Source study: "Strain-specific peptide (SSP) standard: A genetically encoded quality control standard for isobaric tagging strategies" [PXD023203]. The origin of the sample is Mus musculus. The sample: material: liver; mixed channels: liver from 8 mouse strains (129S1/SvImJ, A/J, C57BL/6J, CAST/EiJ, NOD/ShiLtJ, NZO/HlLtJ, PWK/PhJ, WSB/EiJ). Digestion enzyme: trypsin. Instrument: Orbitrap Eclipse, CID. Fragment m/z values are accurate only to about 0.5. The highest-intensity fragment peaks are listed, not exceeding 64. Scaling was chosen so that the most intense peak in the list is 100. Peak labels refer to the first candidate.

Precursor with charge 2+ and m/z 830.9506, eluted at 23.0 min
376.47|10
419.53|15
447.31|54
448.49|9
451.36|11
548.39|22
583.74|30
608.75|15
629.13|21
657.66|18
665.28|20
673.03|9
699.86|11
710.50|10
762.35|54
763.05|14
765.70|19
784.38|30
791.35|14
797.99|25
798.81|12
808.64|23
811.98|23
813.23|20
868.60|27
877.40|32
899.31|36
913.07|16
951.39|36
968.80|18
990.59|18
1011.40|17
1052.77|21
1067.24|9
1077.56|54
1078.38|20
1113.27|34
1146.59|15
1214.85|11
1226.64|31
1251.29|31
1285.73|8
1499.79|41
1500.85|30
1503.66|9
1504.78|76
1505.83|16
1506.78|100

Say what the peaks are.
447.31 b2, 448.49 b2 13C, 548.39 y6, 762.35 y8, 784.38 b5, 877.40 y9, 899.31 b6, 990.59 y10, 1077.56 y11, 1078.38 y11 13C, 1285.73 y13

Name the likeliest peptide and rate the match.
#1 [+304.2071]-AAHSIDTLGSASAR, near certain

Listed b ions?
b2, b5 and b6.

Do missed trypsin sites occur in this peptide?
No.